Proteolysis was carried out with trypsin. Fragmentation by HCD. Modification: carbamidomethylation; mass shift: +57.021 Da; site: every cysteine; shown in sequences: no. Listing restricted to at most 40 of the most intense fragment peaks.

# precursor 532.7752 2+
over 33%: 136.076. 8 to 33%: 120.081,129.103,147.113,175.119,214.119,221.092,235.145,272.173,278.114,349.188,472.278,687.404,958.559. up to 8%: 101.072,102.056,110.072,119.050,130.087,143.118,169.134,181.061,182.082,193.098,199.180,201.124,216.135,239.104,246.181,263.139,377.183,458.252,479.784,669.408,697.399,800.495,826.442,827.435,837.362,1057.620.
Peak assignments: 136.08 Imm-Y, 221.09 y2-H2O, 182.08 y1, 102.06 Imm-E, 826.44 b8, 669.41 a7, 239.10 y2, 697.40 b7
Call: RGDIVGVEGY (prob. 0.50)
Measured neutral mass: 1063.536 Da